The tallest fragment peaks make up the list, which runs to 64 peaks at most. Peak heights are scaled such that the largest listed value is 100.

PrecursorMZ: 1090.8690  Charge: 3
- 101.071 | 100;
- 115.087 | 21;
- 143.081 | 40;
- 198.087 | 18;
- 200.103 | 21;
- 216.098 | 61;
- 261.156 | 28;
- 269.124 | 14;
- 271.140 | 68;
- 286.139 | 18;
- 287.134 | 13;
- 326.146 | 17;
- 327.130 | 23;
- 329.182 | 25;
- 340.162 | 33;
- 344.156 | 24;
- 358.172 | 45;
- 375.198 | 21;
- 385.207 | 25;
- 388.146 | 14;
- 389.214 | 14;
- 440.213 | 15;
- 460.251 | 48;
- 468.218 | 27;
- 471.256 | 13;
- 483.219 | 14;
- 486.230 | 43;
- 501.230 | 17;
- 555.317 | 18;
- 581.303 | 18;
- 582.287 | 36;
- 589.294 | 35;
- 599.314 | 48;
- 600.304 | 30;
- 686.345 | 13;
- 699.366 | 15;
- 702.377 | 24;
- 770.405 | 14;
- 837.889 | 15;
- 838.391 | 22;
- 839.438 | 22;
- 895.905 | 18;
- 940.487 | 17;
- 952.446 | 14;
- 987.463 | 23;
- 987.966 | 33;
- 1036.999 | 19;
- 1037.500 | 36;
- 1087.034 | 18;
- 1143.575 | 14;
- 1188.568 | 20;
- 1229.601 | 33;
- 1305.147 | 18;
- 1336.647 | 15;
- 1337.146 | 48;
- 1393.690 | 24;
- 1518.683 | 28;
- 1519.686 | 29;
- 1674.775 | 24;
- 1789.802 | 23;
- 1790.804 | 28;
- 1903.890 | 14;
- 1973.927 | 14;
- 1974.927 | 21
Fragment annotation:
y2 +NK 261.156
y3 +Q 389.214
y4 +A 460.251
y5 +E 589.294
y6 +L 702.377
y7 +H 839.438
y8 +T 940.487
y10 +TM(ox) 1188.568
y13 +NTD 1518.683
y15 +GV 1674.775
y15++ 837.889
y16 +D 1789.802
y18 +AI 1973.927
y18++ 987.463
y19++ +V 1036.999
y25++ 1336.647
b2 +AA 143.081
b3 +Q 271.140
b4 +S 358.172
b5 +Q 486.230
b6 +L 599.314
b7 +S 686.345
b4-H2O 340.162
b5-H2O 468.218
b6-H2O 581.303
b6-NH3 582.287
a2 115.087
QS-H2O internal 198.087
AQ internal 200.103
QS internal 216.098
AQS-H2O internal 269.124
GDL internal 286.139
AQS internal 287.134
QSQ-H2O internal 326.146
SQL internal 329.182
QSQ internal 344.156
GDLV internal 385.207
SQGD internal 388.146
imm. Q 101.071
y15++ M+1 838.391
y18++ M+1 987.966
y19++ M+1 1037.500
y13 M+1 1519.686
y16 M+1 1790.804
y18 M+1 1974.927
Peptide matches:
- AAQSQLSQGDLVVAIDGVNTDTM(ox)THLEAQNK	99%
Theoretical neutral mass: 3269.5834 Da
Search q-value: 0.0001
Order taken from the database: Q8-V12, A14-I15, G17-V18, N19-D21, T22-M23, N30-K31

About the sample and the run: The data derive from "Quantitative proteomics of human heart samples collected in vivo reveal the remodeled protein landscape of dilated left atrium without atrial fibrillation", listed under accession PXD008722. Sample source (organism): Homo sapiens. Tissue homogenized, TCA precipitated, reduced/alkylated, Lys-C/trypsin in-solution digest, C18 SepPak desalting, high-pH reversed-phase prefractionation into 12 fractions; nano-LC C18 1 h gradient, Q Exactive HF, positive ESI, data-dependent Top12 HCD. Protease used: trypsin. Ions fragmented via HCD.